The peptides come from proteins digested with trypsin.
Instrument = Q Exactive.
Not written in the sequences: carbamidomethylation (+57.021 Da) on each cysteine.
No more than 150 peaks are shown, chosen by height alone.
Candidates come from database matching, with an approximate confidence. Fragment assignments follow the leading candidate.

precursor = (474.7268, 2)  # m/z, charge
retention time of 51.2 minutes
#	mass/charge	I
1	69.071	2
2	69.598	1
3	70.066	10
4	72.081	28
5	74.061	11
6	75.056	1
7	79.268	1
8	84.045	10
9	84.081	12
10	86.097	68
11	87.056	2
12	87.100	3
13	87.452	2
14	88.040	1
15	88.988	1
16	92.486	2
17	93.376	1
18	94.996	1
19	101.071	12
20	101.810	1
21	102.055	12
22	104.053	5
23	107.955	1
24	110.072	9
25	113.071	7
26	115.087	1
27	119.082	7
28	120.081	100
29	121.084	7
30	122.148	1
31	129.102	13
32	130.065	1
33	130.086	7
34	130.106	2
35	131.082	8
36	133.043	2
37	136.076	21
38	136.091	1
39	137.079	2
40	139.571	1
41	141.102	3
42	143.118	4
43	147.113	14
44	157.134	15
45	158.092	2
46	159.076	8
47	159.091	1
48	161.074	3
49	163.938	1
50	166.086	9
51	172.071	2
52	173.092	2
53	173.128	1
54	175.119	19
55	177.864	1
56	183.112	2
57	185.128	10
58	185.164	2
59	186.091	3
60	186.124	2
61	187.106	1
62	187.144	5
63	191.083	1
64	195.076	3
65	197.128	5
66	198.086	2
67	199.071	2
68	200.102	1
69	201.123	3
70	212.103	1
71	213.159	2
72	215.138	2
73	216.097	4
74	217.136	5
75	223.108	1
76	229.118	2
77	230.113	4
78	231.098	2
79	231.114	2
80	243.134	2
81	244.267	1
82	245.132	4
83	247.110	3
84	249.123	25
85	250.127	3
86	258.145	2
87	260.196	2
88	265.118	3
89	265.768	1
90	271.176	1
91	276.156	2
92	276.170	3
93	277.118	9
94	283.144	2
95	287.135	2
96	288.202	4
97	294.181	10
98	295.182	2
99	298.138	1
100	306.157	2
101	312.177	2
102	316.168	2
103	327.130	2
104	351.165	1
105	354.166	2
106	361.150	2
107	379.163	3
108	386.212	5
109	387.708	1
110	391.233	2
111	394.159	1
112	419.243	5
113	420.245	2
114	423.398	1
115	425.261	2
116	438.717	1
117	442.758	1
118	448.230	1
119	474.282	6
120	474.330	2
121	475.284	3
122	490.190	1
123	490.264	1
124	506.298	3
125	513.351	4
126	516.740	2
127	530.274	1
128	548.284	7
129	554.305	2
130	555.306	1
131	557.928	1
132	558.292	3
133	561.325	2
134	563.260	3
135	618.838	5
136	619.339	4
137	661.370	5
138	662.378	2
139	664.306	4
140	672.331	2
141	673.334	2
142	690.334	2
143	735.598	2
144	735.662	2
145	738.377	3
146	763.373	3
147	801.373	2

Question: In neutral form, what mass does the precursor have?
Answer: The expression (m/z − 1.00728) × 2 evaluates to 947.439 Da.

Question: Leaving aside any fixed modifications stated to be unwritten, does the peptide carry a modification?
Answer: The answer is no.

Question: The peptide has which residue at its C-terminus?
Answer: Lysine (K)

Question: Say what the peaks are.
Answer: y1 147.113, y2 294.181, y4 558.292, y5 672.331, y6 801.373, b2 277.118, y1-18 129.102, y1-17 130.086, y2-18 276.170, a2 249.123, int. NTY-18 361.150, int. NTY 379.163, imm T 74.061, imm E-18 84.045, imm K-17 84.081, imm N 87.056, imm E 102.055, imm F 120.081, imm Y 136.076, imm F 13C 121.084, y1-18 13C 130.106, imm Y 13C 137.079, a2 13C 250.127, y2 13C 295.182, y5 13C 673.334

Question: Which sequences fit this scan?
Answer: {"FENTYFK": "high, 95%"}

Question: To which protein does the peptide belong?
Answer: Acetyl-coenzyme A synthetase, cytoplasmic (acss2l, A0A8C4IUQ1), residues 526 to 532.

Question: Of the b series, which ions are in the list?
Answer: b2.

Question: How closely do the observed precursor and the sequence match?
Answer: The calculated m/z equals 474.7267; accordingly, the error equals +0.2 ppm.

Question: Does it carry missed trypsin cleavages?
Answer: No site was missed.